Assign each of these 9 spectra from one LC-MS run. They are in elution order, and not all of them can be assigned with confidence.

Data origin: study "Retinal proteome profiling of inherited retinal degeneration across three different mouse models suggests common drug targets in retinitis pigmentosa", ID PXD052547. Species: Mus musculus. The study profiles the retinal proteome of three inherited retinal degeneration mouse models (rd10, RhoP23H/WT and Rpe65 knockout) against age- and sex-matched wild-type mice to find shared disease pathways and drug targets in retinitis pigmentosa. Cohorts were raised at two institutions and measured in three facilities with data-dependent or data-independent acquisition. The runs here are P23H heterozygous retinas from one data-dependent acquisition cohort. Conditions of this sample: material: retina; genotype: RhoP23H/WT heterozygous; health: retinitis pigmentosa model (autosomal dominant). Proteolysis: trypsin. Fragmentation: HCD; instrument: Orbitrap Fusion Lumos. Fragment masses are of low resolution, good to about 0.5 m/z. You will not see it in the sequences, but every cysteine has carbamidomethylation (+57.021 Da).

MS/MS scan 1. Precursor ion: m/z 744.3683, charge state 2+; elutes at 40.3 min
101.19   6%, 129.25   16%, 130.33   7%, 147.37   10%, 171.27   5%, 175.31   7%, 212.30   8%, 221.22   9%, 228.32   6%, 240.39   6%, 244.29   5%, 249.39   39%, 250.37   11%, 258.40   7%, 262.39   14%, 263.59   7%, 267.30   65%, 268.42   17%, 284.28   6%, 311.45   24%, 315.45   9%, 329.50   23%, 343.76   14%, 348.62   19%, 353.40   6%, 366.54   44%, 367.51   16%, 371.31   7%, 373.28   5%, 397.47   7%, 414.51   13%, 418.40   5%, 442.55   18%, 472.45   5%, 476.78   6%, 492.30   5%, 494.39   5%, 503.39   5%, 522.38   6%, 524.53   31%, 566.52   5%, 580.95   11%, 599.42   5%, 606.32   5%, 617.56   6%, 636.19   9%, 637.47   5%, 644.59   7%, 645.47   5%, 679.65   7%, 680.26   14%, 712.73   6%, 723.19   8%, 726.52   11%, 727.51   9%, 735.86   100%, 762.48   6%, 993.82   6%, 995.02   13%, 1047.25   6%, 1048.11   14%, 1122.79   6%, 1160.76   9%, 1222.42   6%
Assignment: EHVKPLFNMEDK via the M+1 peak (prob. 0.65) or EHVKPLFN(deam)MEDK (prob. 0.15)
Species: Mus musculus
Assignments (best match):
y1-H2O	129.25
y1	147.37
y2-H2O	244.29
b2-H2O	249.39
y2	262.39
b2	267.30
b3	366.54
y3-H2O	373.28
b4	494.39
y4	522.38
y11^2	679.65
y8	993.82

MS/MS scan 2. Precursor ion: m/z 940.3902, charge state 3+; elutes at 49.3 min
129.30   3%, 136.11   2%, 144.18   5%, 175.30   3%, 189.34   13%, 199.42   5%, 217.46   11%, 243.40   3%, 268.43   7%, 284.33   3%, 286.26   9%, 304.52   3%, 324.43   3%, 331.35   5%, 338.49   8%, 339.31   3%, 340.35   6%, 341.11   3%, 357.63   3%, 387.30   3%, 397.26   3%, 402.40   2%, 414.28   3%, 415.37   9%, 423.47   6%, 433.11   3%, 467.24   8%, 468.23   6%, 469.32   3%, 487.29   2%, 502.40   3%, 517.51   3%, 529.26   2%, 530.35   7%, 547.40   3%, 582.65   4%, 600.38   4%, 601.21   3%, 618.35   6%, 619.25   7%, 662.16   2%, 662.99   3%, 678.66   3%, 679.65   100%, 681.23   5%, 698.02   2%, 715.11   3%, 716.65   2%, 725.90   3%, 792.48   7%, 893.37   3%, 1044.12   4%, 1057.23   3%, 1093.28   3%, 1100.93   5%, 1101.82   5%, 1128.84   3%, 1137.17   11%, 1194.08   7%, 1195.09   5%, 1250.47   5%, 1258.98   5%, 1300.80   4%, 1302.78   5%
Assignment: DTSENADGQNDEN(deam)KEDYTIPDEYR (prob. 0.25) or DTSENADGQN(deam)DENKEDYTIPDEYR (prob. 0.25) or DTSENADGQNDENKEDYTIPDEYR via the M+1 peak (prob. 0.20) or DTSENADGQ(deam)NDENKEDYTIPDEYR (prob. 0.20)
Species: Mus musculus
Assignments (best match):
Y immonium	136.11
y1	175.30
a2	189.34
b2 or b4^2	217.46
b3-H2O	286.26
y2	338.49
b4-H2O	415.37
b5-NH3	530.35
b5	547.40
b6-H2O	600.38
b6	618.35
y5	679.65
y6	792.48
y17^2	1044.12
y19^2	1137.17
y21^2	1258.98
y10	1300.80

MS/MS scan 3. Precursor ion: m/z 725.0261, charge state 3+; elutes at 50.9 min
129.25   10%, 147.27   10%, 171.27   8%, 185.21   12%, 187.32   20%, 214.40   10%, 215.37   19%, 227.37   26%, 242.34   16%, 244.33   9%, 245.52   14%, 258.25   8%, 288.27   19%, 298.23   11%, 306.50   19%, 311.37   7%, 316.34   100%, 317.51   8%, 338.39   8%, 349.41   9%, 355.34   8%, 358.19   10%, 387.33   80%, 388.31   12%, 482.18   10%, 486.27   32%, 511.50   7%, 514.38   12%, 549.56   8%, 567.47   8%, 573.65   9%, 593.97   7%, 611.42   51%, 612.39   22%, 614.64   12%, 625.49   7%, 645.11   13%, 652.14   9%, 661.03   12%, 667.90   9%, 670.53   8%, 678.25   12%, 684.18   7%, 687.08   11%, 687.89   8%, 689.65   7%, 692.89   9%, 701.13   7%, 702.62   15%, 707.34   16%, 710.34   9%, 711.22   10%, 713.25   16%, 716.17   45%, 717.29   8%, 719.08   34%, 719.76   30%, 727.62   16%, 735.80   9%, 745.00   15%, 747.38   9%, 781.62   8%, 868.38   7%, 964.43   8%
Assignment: LTNENMEITSALQSEQHVK via the M+1 peak (prob. 0.35)
Assignments:
y1	147.27
b10^2	567.47
b11-H2O^2	593.97
y11^2	614.64
y6-NH3	710.34
precursor-H2O^3	719.08
y13^2	735.80
b17^2	964.43

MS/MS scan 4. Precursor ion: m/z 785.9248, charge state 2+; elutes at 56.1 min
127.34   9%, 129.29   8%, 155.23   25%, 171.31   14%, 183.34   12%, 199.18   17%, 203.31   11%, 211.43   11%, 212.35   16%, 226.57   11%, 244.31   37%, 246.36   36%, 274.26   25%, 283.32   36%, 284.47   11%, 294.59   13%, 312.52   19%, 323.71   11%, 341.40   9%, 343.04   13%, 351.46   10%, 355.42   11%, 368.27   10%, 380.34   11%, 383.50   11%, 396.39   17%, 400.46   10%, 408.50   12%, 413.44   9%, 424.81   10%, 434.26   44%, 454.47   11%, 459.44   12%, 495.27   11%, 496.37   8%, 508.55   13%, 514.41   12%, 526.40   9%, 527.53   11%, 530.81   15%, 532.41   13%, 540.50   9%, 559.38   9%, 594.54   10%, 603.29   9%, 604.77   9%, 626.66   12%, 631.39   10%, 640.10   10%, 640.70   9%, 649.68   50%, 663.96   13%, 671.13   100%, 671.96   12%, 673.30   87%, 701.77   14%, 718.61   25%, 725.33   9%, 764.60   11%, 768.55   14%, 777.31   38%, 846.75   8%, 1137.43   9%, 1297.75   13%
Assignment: VVLAAADLGTEAGVQ(deam)R (prob. 0.15) or VMPNAIVQSVGVSGGR (prob. 0.15)
Assignments (best match):
a2	171.31
b2	199.18
a4	355.42
b4	383.50
b5	454.47
y11^2	559.38
precursor-H2O^2	777.31

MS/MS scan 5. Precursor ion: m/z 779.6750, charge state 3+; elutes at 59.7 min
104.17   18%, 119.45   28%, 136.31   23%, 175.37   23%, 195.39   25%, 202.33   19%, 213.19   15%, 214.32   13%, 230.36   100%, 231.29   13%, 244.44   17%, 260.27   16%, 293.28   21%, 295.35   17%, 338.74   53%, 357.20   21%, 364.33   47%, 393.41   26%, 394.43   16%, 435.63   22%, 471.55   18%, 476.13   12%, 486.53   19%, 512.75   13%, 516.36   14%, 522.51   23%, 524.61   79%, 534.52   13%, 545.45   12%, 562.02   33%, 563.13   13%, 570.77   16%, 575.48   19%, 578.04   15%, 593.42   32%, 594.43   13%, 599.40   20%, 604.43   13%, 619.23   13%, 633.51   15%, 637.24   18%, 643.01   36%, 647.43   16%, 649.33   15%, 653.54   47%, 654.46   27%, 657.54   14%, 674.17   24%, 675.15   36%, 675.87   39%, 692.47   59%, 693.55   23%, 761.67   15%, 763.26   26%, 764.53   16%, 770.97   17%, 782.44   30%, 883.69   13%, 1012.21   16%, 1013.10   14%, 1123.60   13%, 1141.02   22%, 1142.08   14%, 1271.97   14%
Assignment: TQYEAVATSNMQETEEWYR via the M+1 peak (prob. 0.80) or TQYEAVATSN(deam)MQETEEWYR (prob. 0.05)
Species: Mus musculus
Assignments (best match):
M immonium	104.17
Y immonium	136.31
y1	175.37
a2	202.33
b2	230.36
b3	393.41
b4	522.51
y3	524.61
b5-H2O	575.48
b5	593.42
b5 M+1	594.43
y4	653.54
b6	692.47
y5-H2O	764.53
y5	782.44
y6	883.69
y8-NH3	1123.60

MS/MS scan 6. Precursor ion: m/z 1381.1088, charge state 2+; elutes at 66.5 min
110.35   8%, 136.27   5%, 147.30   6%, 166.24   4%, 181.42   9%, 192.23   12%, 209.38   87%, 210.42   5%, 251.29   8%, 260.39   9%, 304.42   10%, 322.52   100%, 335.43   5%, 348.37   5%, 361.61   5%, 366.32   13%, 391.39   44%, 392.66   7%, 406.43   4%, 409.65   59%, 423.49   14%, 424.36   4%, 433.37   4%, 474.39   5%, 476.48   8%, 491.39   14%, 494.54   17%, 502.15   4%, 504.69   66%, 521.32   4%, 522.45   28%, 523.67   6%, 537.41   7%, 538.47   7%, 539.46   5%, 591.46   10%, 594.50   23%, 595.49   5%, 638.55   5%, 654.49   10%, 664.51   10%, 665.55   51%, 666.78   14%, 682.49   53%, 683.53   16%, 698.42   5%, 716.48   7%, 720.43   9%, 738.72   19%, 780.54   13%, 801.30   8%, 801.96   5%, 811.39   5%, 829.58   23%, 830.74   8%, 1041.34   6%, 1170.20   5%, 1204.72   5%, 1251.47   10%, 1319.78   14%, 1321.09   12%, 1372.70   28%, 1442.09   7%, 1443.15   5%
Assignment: AHLSICFPDYDGPN(deam)TYEDAGNYIK (prob. 0.75) or AHLSICFPDYDGPNTYEDAGNYIK via the M+1 peak (prob. 0.15)
Species: Mus musculus
Assignments (best match):
H immonium	110.35
Y immonium	136.27
y1	147.30
a2	181.42
b2-NH3	192.23
b2	209.38
y2	260.39
b3-H2O	304.42
b3	322.52
b4-H2O	391.39
y3-NH3	406.43
y3	423.49
y3 M+1	424.36
a5	494.54
b5	522.45
y4	537.41
y5	594.50
y5 M+1	595.49
a6	654.49
b6-H2O	664.51
y6	665.55
b6	682.49
b6 M+1	683.53
y7	780.54
b7	829.58
b7 M+1	830.74
b21^2	1170.20
b10	1204.72
b11	1319.78

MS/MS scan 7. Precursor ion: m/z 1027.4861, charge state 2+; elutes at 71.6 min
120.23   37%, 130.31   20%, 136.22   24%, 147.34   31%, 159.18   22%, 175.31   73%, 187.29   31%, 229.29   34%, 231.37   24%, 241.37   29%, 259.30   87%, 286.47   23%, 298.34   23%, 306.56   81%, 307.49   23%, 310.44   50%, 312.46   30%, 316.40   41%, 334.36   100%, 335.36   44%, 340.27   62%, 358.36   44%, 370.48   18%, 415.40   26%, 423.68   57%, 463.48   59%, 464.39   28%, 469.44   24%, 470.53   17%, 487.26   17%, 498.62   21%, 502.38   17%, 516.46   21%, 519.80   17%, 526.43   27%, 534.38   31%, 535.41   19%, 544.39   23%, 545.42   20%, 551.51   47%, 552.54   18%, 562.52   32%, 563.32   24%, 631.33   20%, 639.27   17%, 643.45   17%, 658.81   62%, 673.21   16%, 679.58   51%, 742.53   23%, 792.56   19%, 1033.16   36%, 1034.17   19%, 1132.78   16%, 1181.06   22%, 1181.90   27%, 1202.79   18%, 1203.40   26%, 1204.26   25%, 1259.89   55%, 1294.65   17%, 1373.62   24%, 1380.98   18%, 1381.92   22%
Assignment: EEVEGESLDLCLQQLYK via the M+1 peak (prob. 0.40) or EEVEGESLDLCLQ(deam)QLYK (prob. 0.10) or EEVEGESLDLCLQQ(deam)LYK (prob. 0.05)
Assignments (best match):
y1-NH3	130.31
Y immonium	136.22
y1	147.34
a2	231.37
b2-H2O	241.37
b2	259.30
y2	310.44
b3-H2O	340.27
b3	358.36
b4-H2O	469.44
b4	487.26
a5	516.46
b5-H2O	526.43
b5	544.39
y4	551.51
y4 M+1	552.54
y5	679.58
b7-H2O	742.53
y6	792.56
y11	1380.98

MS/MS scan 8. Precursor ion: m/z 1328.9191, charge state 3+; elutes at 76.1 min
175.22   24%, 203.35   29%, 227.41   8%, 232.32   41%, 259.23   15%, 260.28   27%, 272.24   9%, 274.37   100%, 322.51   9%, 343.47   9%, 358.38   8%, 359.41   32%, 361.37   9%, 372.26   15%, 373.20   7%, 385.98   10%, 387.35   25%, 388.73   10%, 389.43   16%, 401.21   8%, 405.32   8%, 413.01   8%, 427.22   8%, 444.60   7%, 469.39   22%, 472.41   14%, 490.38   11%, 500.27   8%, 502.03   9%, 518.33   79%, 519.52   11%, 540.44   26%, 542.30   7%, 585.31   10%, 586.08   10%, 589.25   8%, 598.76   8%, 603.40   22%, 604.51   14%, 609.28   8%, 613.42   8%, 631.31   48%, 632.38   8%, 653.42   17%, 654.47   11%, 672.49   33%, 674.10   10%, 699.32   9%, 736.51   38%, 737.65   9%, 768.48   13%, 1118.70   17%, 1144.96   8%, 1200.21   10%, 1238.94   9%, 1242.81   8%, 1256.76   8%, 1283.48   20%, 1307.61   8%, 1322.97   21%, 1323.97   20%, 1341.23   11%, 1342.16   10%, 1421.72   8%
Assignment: MAAISESNIN(deam)LCGSHCGVSIGEDGPSQMALEDLAM(ox)FR (prob. 0.25) or MAAISESN(deam)INLCGSHCGVSIGEDGPSQMALEDLAM(ox)FR (prob. 0.20) or MAAISESNINLCGSHCGVSIGEDGPSQ(deam)MALEDLAM(ox)FR (prob. 0.20) or MAAISESNINLCGSHCGVSIGEDGPSQMALEDLAM(ox)FR via the M+1 peak (prob. 0.15)
Assignments (best match):
y1	175.22
b2	203.35
b3	274.37
b4	387.35
y3	469.39
y4	540.44
b6-H2O	585.31
b6	603.40
y5	653.42
b7-H2O	672.49
y6	768.48
b22^2	1144.96
y22^2	1200.21

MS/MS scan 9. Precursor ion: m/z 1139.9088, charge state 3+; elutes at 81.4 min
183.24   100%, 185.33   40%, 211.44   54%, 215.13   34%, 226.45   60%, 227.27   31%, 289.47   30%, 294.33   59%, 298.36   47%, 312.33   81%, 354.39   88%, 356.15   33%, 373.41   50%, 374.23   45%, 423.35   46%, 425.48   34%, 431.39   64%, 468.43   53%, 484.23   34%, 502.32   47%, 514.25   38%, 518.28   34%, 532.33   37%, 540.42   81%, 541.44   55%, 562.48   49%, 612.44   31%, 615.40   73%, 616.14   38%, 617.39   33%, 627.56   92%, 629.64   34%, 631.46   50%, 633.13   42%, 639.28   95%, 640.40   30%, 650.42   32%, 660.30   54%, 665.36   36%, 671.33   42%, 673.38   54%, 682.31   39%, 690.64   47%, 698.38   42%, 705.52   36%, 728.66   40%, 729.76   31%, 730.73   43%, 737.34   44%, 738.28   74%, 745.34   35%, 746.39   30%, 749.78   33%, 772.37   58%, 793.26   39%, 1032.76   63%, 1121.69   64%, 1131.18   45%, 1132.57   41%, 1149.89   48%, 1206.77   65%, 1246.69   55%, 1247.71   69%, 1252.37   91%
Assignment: LALYTACGGVNPQQCLPITLDVGTENEELLK via the M+1 peak (prob. 0.75) or LALYTACGGVN(deam)PQQCLPITLDVGTENEELLK (prob. 0.05)
Species: Mus musculus
Assignments (best match):
b2	185.33
b3	298.36
y3	373.41
y4	502.32
b5	562.48
y5	631.46
y6	745.34
y9	1032.76
y11	1246.69